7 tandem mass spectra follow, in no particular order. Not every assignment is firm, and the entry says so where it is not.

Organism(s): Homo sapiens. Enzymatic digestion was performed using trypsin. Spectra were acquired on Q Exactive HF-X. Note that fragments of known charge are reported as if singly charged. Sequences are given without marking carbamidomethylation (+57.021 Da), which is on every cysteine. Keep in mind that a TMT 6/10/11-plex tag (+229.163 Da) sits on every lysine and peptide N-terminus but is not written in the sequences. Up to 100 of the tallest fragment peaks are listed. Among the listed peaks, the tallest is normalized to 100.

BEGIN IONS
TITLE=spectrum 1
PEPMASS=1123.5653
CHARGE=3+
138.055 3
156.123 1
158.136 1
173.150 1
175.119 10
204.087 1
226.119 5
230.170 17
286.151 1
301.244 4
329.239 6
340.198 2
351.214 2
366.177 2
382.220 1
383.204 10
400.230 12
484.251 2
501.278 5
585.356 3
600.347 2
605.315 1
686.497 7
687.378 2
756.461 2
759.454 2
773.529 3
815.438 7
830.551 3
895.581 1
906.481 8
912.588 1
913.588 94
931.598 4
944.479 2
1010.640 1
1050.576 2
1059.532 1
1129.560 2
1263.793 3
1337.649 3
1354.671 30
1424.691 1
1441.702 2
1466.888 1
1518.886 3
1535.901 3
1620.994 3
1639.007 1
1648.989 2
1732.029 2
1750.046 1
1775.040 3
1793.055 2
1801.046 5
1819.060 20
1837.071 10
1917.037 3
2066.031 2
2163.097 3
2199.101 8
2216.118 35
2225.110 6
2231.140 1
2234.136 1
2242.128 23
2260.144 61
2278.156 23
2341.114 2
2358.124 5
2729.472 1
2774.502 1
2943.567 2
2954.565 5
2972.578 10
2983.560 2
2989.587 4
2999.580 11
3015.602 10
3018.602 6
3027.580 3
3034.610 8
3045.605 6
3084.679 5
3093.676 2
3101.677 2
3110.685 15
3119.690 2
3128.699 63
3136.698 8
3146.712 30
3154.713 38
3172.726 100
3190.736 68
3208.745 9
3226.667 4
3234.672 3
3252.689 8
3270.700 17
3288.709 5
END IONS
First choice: VKSGT[Phospho]PPRQGSIT[Phospho]SPQANEQSVTPQR [0.45] or VKSGT[Phospho]PPRQGSITS[Phospho]PQANEQSVTPQR [0.30] or VKSGTPPRQGS[Phospho]IT[Phospho]SPQANEQSVTPQR [0.10] or VKSGTPPRQGS[Phospho]ITS[Phospho]PQANEQSVTPQR [0.05]
The site of the modification is ambiguous.
Fragment ions, assuming the first:
b5-H3PO4: 913.59
y21-H3PO4: 2260.14
y12: 1354.67
intact tag: 230.17
y3: 400.23
y3-NH3: 383.20
y1: 175.12
y7: 815.44
b2: 686.50
b1: 329.24
y4: 501.28
y21: 2358.12
a1: 301.24
b11-H3PO4: 1535.90
b14-H3PO4: 1917.04
b3: 773.53
b8-H3PO4: 1263.79
y20-H3PO4: 2163.10
b4: 830.55
y12-NH3: 1337.65
y4-NH3: 484.25
y19-H3PO4: 2066.03
y6: 687.38
b12-H3PO4: 1648.99
y21-NH3: 2341.11
y8: 944.48
y5: 600.35
y10: 1129.56
int. PPR: 351.21
y13: 1441.70
y2-NH3: 286.15
y3-H2O: 382.22
b6-H3PO4: 1010.64

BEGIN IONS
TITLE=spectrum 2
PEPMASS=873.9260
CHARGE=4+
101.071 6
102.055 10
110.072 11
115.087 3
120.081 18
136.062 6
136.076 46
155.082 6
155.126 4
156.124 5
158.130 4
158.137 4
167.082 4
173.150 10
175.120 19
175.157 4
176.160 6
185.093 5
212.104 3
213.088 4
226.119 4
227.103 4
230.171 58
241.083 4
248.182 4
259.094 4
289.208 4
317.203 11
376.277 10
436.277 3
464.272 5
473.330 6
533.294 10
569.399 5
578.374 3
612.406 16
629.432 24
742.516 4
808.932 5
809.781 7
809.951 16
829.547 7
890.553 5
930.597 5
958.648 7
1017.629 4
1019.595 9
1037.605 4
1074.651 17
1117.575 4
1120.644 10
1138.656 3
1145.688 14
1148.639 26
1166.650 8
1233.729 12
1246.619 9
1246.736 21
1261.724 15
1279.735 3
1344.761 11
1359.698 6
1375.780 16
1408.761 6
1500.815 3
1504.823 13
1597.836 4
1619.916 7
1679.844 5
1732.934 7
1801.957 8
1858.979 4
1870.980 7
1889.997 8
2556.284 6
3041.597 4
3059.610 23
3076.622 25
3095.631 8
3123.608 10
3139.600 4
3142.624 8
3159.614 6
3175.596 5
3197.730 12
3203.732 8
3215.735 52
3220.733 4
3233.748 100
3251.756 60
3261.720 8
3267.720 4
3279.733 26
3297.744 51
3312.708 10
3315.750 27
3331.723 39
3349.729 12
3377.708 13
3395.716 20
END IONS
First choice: SFS[Phospho]KEELM[Oxidation]SS[Phospho]DLEETAGSTSIPKR [0.75] or SFS[Phospho]KEELM[Oxidation]S[Phospho]SDLEETAGSTSIPKR [0.25]
The site of the modification is ambiguous.
Fragment ions, assuming the first:
intact tag: 230.17
b6-H3PO4: 1148.64
y3: 629.43
y10: 1246.74
y1: 175.12
immonium F: 120.08
y8: 1074.65
y3-NH3: 612.41
y11: 1375.78
b7-H3PO4: 1261.72
y9: 1145.69
y12: 1504.82
b1: 317.20
immonium E: 102.06
b3-H3PO4: 533.29
b5-H3PO4: 1019.60
b6: 1246.62
y15-H3PO4: 1801.96
y5: 829.55
y14: 1732.93
b8-H3PO4: 1408.76
b7: 1359.70
y6: 930.60
b2: 464.27
b4-H3PO4: 890.55
a1: 289.21
y7: 1017.63
y4: 742.52
b5: 1117.58
a2: 436.28

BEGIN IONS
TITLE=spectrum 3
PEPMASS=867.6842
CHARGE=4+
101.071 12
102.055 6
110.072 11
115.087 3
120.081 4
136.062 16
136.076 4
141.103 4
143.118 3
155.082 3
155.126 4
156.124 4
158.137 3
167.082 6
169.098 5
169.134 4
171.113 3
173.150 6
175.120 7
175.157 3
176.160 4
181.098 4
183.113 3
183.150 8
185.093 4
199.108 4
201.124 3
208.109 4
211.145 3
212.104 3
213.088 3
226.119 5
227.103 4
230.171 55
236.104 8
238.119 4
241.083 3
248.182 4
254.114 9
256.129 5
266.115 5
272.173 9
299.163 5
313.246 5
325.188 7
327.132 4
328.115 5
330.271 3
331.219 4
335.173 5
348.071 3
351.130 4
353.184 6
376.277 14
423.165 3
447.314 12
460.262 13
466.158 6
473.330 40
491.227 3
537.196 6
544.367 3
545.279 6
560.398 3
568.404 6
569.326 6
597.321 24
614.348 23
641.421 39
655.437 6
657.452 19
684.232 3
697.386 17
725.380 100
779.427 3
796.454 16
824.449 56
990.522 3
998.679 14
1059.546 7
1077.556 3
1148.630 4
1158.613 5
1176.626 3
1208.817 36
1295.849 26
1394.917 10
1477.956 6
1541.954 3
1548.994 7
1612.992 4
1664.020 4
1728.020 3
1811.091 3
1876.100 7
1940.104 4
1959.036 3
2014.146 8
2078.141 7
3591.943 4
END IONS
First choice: TEHQVPS[Phospho]SVSS[Phospho]PDDAM[Oxidation]VSPLKPAPK [0.30] or TEHQVPSS[Phospho]VSS[Phospho]PDDAM[Oxidation]VSPLKPAPK [0.30] or TEHQVPSSVS[Phospho]S[Phospho]PDDAM[Oxidation]VSPLKPAPK [0.25] or TEHQVPS[Phospho]SVS[Phospho]SPDDAM[Oxidation]VSPLKPAPK [0.05]
The site of the modification is ambiguous.
Fragment ions, assuming the first:
b4: 725.38
b5: 824.45
intact tag: 230.17
y2: 473.33
y4: 641.42
y7: 1208.82
y8: 1295.85
b3: 597.32
a4: 697.39
a5: 796.45
y5: 998.68
y1: 376.28
b2: 460.26
immonium Q: 101.07
immonium H: 110.07
y9: 1394.92
int. PL-CO: 183.15
int. QVP: 325.19
y14-CH4SO: 1876.10
y11-CH4SO: 1548.99
a3: 569.33
int. PLK: 568.40
int. SP-H2O: 167.08
y10-CH4SO: 1477.96
int. SPLK: 655.44
immonium E: 102.06
int. PDD: 328.12
b3 2+: 299.16
int. PA: 169.10
y11: 1612.99
int. PA-CO: 141.10
y14: 1940.10
y12-CH4SO: 1664.02
b1: 331.22
int. SP: 185.09
int. PD: 213.09
b8-H3PO4: 1077.56
y3: 544.37
int. PL: 211.15
b7-H3PO4: 990.52
b9-H3PO4: 1176.63
y12: 1728.02
y10: 1541.95

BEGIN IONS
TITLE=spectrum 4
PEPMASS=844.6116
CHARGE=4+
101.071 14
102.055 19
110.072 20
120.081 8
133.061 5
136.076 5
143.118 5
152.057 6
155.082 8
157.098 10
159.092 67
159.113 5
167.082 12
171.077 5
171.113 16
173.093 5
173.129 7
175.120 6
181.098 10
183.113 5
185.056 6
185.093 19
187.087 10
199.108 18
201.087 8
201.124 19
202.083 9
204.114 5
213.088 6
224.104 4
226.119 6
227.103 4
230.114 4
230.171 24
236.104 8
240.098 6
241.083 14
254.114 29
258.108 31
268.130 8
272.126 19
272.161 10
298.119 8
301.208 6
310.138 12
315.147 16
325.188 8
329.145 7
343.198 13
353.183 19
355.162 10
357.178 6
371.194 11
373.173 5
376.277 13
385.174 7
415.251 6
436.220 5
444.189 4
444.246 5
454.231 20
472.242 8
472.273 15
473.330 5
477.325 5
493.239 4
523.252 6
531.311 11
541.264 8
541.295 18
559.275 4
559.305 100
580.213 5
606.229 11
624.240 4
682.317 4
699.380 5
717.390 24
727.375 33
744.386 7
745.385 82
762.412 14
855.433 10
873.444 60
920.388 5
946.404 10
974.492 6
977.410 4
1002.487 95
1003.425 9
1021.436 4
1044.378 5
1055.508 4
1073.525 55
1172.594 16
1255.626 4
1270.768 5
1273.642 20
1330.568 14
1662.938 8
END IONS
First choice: ANGSWQEAVTPSSVTSPTEGPGSVHS[Phospho]DTS[Phospho]N [0.25] or ANGSWQEAVTPSSVTSPTEGPGSVHSDT[Phospho]S[Phospho]N [0.10] or ANGSWQEAVTPSSVTSPTEGPGS[Phospho]VHSDTS[Phospho]N [0.10] or ANGSWQEAVTPSSVTSPTEGPGS[Phospho]VHS[Phospho]DTSN [0.10]
The site of the modification is ambiguous.
Fragment ions, assuming the first:
b4: 559.31
b7: 1002.49
b5: 745.39
immonium W: 159.09
b6: 873.44
b8: 1073.53
b5-H2O: 727.38
int. QE: 258.11
int. PSS-H2O: 254.11
intact tag: 230.17
a5: 717.39
b10: 1273.64
immonium H: 110.07
int. PS: 185.09
int. VT: 201.12
immonium E: 102.06
int. PSS: 272.13
b4-H2O: 541.30
int. TP: 199.11
int. AV: 171.11
int. WQ: 315.15
b9: 1172.59
b3: 472.27
immonium Q: 101.07
int. PS-H2O: 167.08
a4: 531.31
int. PSSV: 371.19
int. TP-H2O: 181.10
int. AVT: 272.16
int. PS-CO: 157.10
b6-H2O: 855.43
y2-H3PO4: 202.08
int. PSSVT: 472.24
int. EA: 201.09
int. GP: 155.08
int. VT-CO: 173.13
int. PTEG: 385.17
int. QEA: 329.15
b2: 415.25
b1: 301.21
int. QE-H2O: 240.10
a7: 974.49
int. EA-CO: 173.09
int. AV-CO: 143.12
int. VT-H2O: 183.11
y1: 133.06
int. TPSS: 373.17
b8-H2O: 1055.51
int. QE-CO: 230.11
int. PSSVTS: 559.28
b10-H2O: 1255.63
int. WQE: 444.19

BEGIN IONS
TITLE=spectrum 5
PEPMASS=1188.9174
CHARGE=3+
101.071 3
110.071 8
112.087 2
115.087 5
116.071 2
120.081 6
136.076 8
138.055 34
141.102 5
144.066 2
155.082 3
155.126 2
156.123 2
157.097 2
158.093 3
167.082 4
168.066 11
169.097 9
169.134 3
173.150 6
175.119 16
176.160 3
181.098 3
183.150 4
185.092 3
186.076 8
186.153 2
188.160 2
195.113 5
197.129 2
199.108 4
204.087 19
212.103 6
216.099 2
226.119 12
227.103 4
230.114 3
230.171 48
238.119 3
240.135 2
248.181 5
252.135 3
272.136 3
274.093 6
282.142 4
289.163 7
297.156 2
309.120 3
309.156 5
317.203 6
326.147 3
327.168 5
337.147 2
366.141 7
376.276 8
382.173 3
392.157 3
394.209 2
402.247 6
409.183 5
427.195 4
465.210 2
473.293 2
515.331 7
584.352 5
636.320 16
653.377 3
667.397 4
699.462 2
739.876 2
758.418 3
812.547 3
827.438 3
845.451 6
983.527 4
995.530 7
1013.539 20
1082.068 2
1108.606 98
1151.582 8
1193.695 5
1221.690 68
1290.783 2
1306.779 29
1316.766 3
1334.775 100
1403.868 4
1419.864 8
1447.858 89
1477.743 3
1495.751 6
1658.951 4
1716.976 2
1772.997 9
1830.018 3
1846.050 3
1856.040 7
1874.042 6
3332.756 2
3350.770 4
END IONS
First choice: SFGDKDLILPNGGTPAGTSS[Phospho]PASSSS[Phospho]LLNR [0.65] or SFGDKDLILPNGGTPAGTS[Phospho]SPASSSS[Phospho]LLNR [0.10] or SFGDKDLILPNGGTPAGT[Phospho]SSPASSSS[Phospho]LLNR [0.05] or SFGDKDLILPNGGTPAGTSS[Phospho]PASS[Phospho]SSLLNR [0.05]
The site of the modification is ambiguous.
Fragment ions, assuming the first:
b8: 1334.78
b6: 1108.61
b9: 1447.86
b7: 1221.69
intact tag: 230.17
a8: 1306.78
y10-H3PO4: 1013.54
b4: 636.32
y1: 175.12
int. PAG: 226.12
b13: 1773.00
int. PA: 169.10
a9: 1419.86
y2: 289.16
y4: 515.33
b14-H2O: 1856.04
y3: 402.25
immonium F: 120.08
b14: 1874.04
int. PN: 212.10
b1: 317.20
y8-H3PO4: 845.45
int. PA-CO: 141.10
int. GTPA: 327.17
y5-H3PO4: 584.35
a7: 1193.70
int. PNGGT: 427.20
int. TP: 199.11
b11: 1658.95
y7-H3PO4: 758.42
a14: 1846.05
y2-NH3: 272.14
b8-H2O: 1316.77
int. AGT: 230.11
int. PNGG: 326.15
int. TP-H2O: 181.10
y1-NH3: 158.09
int. DK: 473.29
int. GGT: 216.10
immonium R-NH3: 112.09
int. KDLI: 699.46

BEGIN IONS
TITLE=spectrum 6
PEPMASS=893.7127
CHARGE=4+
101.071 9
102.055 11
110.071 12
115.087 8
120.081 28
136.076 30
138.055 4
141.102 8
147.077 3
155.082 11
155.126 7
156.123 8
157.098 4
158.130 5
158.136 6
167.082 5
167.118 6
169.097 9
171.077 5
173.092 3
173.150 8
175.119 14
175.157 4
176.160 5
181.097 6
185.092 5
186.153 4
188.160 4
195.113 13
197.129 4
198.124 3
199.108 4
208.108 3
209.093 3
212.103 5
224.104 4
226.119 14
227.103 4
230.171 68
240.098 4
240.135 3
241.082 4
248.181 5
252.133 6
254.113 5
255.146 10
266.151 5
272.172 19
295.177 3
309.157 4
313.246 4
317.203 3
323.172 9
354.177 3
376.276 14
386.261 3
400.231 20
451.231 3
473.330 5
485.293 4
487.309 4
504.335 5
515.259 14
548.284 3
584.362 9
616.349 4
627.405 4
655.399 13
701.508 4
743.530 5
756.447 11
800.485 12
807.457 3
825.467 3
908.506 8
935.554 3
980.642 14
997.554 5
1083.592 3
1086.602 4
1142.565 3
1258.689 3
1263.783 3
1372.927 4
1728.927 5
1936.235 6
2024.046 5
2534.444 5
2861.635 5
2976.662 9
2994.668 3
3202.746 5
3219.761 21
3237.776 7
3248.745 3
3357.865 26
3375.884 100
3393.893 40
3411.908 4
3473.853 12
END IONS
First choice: KRPAS[Phospho]LSTAPS[Phospho]EKGATWNVLDDQPR [0.30] or KRPAS[Phospho]LS[Phospho]TAPSEKGATWNVLDDQPR [0.15] or KRPASLS[Phospho]TAPS[Phospho]EKGATWNVLDDQPR [0.15] or KRPAS[Phospho]LST[Phospho]APSEKGATWNVLDDQPR [0.10]
The site of the modification is ambiguous.
Fragment ions, assuming the first:
intact tag: 230.17
y3: 400.23
y2: 272.17
b5-H3PO4: 980.64
y4: 515.26
y1: 175.12
immonium E: 102.06
y2-NH3: 255.15
immonium Q: 101.07
y13: 1728.93
b2: 743.53
y16-H3PO4: 2024.05
y9: 1142.57

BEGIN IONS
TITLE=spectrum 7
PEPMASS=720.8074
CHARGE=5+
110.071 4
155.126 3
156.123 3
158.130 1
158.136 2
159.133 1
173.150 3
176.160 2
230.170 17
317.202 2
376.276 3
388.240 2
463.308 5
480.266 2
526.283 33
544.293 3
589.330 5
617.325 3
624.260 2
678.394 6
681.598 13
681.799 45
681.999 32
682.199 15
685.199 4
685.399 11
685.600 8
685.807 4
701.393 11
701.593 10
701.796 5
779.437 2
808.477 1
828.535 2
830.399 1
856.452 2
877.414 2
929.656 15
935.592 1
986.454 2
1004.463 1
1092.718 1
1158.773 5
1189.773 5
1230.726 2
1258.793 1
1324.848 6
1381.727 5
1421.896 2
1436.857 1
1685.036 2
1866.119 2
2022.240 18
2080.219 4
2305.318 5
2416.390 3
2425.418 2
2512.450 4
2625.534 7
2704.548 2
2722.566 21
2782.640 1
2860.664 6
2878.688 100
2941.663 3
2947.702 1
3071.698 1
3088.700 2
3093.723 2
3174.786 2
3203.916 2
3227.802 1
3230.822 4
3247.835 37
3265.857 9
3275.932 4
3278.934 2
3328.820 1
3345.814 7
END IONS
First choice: SGPKPFSAPKPQTS[Phospho]PS[Phospho]PKRATK [0.80] or SGPKPFSAPKPQT[Phospho]SPS[Phospho]PKRATK [0.10]
The site of the modification is ambiguous.
Fragment ions, assuming the first:
intact tag: 230.17
y8-H3PO4: 1324.85
y6: 1158.77
b14-H3PO4: 2080.22
y1: 376.28
b4: 828.54
b1: 317.20
b8: 1230.73
b10: 1685.04